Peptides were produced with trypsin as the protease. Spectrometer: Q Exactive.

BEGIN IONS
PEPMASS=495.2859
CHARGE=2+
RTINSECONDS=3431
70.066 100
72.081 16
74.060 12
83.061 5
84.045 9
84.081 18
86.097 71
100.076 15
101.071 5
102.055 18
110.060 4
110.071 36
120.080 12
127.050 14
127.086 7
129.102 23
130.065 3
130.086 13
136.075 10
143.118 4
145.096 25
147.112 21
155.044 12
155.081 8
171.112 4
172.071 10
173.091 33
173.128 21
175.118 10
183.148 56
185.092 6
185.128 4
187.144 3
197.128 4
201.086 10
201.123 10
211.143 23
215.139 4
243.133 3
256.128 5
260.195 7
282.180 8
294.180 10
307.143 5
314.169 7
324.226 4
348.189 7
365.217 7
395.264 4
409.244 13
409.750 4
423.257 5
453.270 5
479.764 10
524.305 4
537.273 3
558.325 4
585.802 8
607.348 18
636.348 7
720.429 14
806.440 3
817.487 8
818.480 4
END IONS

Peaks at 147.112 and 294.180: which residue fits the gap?
They sit 147.068 apart, and that matches phenylalanine (F) (residue mass 147.068).

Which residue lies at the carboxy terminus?
It is lysine (K).

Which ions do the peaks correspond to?
| m/z | ion |
|---|---|
| 70.066 | imm. P |
| 86.097 | imm. L/I |
| 183.148 | int(PL-CO) |
| 173.091 | b2 |
| 145.096 | a2 |
| 211.143 | int(PL) |
| 129.102 | y1-H2O |
| 147.112 | y1 |
| 102.055 | imm. E |
| 607.348 | y5 |
| 84.081 | imm. K-NH3 |
| 720.429 | y6 |
| 130.086 | y1-NH3 |
| 409.244 | y7(2+) |
| 74.060 | imm. T |
| 120.080 | imm. F |
| 201.086 | int(EA) |
| 294.180 | y2 |
| 84.045 | imm. E-H2O |
| 817.487 | y7 |
| 155.081 | b2-H2O |
| 314.169 | int(LEA) |
| 365.217 | y3 |
| 348.189 | y3-NH3 |
| 453.270 | int(PLLE) |
| 215.139 | int(LE-CO) |
| 524.305 | int(PLLEA) |
| 324.226 | int(PLL) |
| 243.133 | int(LE) |

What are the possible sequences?
1) ATPLLEAFK [almost certain, 99%]

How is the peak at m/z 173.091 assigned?
m/z 173.091: b2, the first 2 residues (AT), charge 1+.

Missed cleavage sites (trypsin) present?
No.

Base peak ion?
The signal at m/z 70.066 is annotated imm. P: the immonium ion of proline.